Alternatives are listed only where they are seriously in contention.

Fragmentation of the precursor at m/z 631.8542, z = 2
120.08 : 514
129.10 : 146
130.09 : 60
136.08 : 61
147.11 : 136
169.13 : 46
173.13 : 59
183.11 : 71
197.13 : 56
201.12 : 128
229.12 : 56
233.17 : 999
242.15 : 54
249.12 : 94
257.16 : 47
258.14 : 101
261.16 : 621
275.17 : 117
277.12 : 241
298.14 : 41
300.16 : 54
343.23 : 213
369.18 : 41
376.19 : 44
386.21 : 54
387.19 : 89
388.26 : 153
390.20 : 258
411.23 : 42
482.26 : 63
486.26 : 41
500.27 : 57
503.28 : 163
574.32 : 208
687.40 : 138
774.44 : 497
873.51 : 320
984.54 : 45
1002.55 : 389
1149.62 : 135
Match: IFEVSLADLQK
Posterior probability: 0.99
Mods: none
Precursor error: +1.6 ppm
Source protein: Small ribosomal subunit protein eS1 (RPS1, A0A8S8ZXF1)
Position in protein: 65-75
Organism: Sordaria macrospora
Order not fixed by the main ion series: none
Peaks accounted for:
147.11 y1
275.17 y2
388.26 y3
503.28 y4
574.32 y5
687.40 y6
774.44 y7
873.51 y8
1002.55 y9
1149.62 y10
261.16 b2
390.20 b3
129.10 y1-H2O
130.09 y1-NH3
257.16 y2-H2O
258.14 y2-NH3
486.26 y4-NH3
984.54 y9-H2O
233.17 a2
173.13 internal SL-CO
183.11 internal SL-H2O
201.12 internal SL
229.12 internal EV
242.15 internal LQ
249.12 internal FE-CO
277.12 internal FE
300.16 internal LAD
376.19 internal FEV
387.19 internal SLAD
120.08 imm F

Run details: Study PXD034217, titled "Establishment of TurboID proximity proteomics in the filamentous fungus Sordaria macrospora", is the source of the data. Sample origin: Sordaria macrospora. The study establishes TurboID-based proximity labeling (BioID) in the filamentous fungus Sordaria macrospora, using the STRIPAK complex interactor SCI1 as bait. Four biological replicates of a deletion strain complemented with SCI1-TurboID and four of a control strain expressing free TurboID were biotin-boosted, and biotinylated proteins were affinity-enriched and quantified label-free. Recorded for this sample: material: mycelium; medium: Sordaria Westergaard's medium with 50 nM biotin and 40 mg/L arginine; time: 4 days growth; treatment: biotin boost 10 µM, 30 min; extract: biotin affinity purification (Strep-Tactin). The protein sample was treated with trypsin for digestion. Acquired on Q Exactive HF. The software merged each recognised isotope cluster into one peak at charge 1.